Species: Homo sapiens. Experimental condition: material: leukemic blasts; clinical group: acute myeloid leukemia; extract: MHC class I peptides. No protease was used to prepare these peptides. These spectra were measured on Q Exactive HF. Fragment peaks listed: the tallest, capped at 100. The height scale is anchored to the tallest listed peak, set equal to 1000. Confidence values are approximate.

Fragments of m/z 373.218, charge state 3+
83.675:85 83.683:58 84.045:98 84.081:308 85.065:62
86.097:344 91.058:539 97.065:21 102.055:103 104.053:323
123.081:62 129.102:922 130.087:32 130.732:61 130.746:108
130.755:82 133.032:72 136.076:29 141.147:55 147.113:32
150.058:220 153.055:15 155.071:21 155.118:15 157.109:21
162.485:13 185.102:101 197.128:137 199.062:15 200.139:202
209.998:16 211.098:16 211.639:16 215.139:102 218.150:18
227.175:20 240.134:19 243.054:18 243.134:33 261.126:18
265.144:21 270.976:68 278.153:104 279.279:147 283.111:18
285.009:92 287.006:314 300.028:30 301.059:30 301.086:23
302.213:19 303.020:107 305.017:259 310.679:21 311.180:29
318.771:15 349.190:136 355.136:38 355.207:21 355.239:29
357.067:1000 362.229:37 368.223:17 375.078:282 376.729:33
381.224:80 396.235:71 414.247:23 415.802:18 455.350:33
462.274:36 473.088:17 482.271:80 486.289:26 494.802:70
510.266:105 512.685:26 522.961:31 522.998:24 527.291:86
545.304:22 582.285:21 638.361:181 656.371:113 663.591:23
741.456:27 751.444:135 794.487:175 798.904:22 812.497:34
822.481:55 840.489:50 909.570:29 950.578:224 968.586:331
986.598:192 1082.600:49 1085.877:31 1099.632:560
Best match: EIREKLAKM - 99%
Formula: C48H88N14O14S | Monoisotopic mass: 1116.6325 Da | Matched intensity: 32% | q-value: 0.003 | Protein match: Small ribosomal subunit protein eS24 (RPS24, P62847) | Protein positions: 39-47 | Species: Homo sapiens | Neutral mass: 1116.632 Da | Residues the ladder does not order: R3-K5
Fragment annotation:
m/z 84.05: Imm-E-H2O
m/z 84.08: Imm-K-NH3
m/z 86.10: Imm-L/I
m/z 102.06: a1
m/z 104.05: Imm-M
m/z 150.06: y1
m/z 215.14: a2
m/z 243.13: b2
m/z 261.13: y2-NH3
m/z 278.15: y2
m/z 349.19: y3
m/z 381.22: b3-H2O
m/z 396.24: int REK-H2O
m/z 414.25: int REK
m/z 462.27: y4
m/z 486.29: y8-NH3²⁺
m/z 494.80: y8²⁺
m/z 510.27: b4-H2O
m/z 638.36: b5-H2O
m/z 656.37: b5
m/z 751.44: b6-H2O
m/z 812.50: a7
m/z 822.48: b7-H2O
m/z 840.49: b7
m/z 950.58: b8-H2O
m/z 968.59: b8